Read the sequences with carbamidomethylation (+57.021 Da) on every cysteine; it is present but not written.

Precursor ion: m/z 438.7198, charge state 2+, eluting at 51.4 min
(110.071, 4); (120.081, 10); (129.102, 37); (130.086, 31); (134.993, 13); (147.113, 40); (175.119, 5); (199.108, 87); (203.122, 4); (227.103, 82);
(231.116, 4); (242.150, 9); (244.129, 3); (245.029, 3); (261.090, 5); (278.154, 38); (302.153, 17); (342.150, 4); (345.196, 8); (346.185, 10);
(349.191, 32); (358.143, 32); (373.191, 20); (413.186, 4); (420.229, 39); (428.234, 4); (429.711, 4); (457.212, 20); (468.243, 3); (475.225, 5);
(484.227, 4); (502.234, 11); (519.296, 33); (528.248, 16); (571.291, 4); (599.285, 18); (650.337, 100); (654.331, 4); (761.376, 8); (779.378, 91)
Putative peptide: PEMVAAMK
ID confidence: 99%
Chemical formula: C37H65N9O11S2
Calculated mass: 875.4245 Da
Precursor error: +0.6 ppm
Protein match: Leucine-rich repeat-containing protein 41 (LRRC41, Q15345)
Protein positions: 692-699
Species: Homo sapiens
Order not shown by the fragments: none
Peak assignments: 129.10 (y1-H2O+), 130.09 (y1-NH3+), 147.11 (y1+), 199.11 (a2+), 203.12 (int. MV-CO), 227.10 (b2+), 231.12 (int. MV), 242.15 (int. VAA), 261.09 (int. EM), 278.15 (y2+), 302.15 (int. MVA), 349.19 (y3+), 358.14 (b3+), 373.19 (int. MVAA), 420.23 (y4+), 429.71 (prec-H2O++), 457.21 (b4+), 519.30 (y5+), 528.25 (b5+), 571.29 (a6+), 599.29 (b6+), 650.34 (y6+), 761.38 (y7-H2O+), 779.38 (y7+)

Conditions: Material from Homo sapiens was analysed. The spectra were recorded with HCD fragmentation.